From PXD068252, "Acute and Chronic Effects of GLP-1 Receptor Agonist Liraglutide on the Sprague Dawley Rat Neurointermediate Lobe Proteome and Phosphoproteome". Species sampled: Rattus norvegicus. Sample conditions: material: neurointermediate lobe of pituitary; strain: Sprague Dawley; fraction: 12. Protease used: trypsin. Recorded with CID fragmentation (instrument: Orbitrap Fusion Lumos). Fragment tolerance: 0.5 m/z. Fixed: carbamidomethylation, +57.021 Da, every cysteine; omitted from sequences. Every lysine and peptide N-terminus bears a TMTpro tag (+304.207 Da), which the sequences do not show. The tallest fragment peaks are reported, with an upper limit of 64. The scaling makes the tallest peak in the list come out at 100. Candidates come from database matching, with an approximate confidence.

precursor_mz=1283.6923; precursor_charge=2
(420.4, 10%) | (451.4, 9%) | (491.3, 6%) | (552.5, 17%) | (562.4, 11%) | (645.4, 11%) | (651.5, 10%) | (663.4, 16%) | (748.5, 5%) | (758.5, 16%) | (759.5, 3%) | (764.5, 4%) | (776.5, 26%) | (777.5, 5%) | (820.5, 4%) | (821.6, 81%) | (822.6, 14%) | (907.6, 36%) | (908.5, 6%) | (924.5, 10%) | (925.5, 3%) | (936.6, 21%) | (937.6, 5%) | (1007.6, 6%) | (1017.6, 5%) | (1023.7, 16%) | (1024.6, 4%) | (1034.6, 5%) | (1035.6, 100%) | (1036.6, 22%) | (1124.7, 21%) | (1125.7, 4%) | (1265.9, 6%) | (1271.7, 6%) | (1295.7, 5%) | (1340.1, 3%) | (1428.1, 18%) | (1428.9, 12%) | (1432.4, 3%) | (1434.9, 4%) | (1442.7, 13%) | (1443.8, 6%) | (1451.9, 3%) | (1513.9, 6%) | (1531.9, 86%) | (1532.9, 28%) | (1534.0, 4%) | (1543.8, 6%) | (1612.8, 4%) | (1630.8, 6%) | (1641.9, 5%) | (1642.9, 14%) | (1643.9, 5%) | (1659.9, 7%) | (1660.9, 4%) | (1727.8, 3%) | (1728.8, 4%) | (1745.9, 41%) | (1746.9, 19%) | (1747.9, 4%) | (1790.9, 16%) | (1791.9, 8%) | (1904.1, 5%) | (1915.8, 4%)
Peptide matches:
  DAATIMQPYFTSN[+0.9840]GLVTK (0.99)
Mods: deamidation on N13; Error: +2.1 ppm; Explained intensity: 91%; Precursor neutral mass: 2565.370 Da
Peaks accounted for:
- 420.4: b1
- 451.4: y1
- 491.3: b2
- 552.5: y2
- 562.4: b3
- 645.4: b4-H2O
- 651.5: y3
- 663.4: b4
- 748.5: a5
- 758.5: b5-H2O
- 764.5: y4
- 776.5: b5
- 777.5: b5 isotope
- 821.6: y5
- 822.6: y5 isotope
- 907.6: b6
- 908.5: b6 isotope
- 936.6: y6
- 937.6: y6 isotope
- 1007.6: a7
- 1017.6: b7-H2O
- 1023.7: y7
- 1024.6: y7 isotope
- 1035.6: b7
- 1036.6: b7 isotope
- 1124.7: y8
- 1125.7: y8 isotope
- 1271.7: y9
- 1295.7: b9
- 1434.9: y10
- 1442.7: b10
- 1443.8: b10 isotope
- 1513.9: y11-H2O
- 1531.9: y11
- 1532.9: y11 isotope
- 1543.8: b11
- 1612.8: b12-H2O
- 1630.8: b12
- 1641.9: y12-H2O
- 1642.9: y12-NH3
- 1643.9: y12-NH3 isotope
- 1659.9: y12
- 1660.9: y12 isotope
- 1727.8: b13-H2O
- 1728.8: b13-NH3
- 1745.9: b13
- 1746.9: b13 isotope
- 1790.9: y13
- 1791.9: y13 isotope
- 1904.1: y14